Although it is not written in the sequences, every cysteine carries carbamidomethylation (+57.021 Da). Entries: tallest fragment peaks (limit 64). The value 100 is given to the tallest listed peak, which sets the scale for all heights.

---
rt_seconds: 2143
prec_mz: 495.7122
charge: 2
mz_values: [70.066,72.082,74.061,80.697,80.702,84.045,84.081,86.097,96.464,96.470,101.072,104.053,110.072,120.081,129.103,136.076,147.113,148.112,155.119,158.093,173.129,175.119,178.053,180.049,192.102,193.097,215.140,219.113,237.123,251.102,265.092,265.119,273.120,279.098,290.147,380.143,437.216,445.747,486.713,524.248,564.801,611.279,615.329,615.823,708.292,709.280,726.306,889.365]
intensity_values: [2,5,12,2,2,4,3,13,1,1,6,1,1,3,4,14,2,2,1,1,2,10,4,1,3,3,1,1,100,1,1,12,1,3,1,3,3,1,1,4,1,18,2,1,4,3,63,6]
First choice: TYDSSFDR [firm]
PTMs: none; Calculated monoisotopic mass: 989.4090 Da; Mass error: +0.8 ppm; Intensity explained: 78%; From protein: Uncharacterized protein (WBGene00097049, A0A2A6BDL6); Protein's organism: Pristionchus pacificus; Measured neutral mass: 989.410 Da; Order not shown by the fragments: none
Ions assigned:
* 175.119 = y1
* 290.147 = y2
* 437.216 = y3
* 524.248 = y4
* 611.279 = y5
* 726.306 = y6
* 889.365 = y7
* 265.119 = b2
* 380.143 = b3
* 158.093 = y1-NH3
* 273.120 = y2-NH3
* 708.292 = y6-H2O
* 709.280 = y6-NH3
* 74.061 = a1
* 237.123 = a2
* 486.713 = p-H2O++
* 251.102 = internal-YD-CO
* 279.098 = internal-YD
* 120.081 = imm(F)
* 136.076 = imm(Y)

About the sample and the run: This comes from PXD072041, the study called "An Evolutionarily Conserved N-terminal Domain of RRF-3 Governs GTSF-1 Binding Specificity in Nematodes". Species listed for the study: Caenorhabditis briggsae and Pristionchus pacificus. The study tests whether the nematode GTSF-1 binds the RNA-dependent RNA polymerase RRF-3, rather than PIWI, across nematode species, and maps the binding domain. Immunoprecipitation with mass spectrometry of GTSF-1 from gravid adult lysates of C. briggsae and P. pacificus was compared with rabbit IgG control pull-downs or gtsf-1 deletion animals, with 4 biological replicates. Recorded for this sample: material: whole animals (gravid adults); genotype: wild type; treatment: IgG control (rabbit IgG); time: adult; extract: immunoprecipitation. Digestion of the proteins employed trypsin. Fragmentation by HCD; spectra measured on Q Exactive Plus.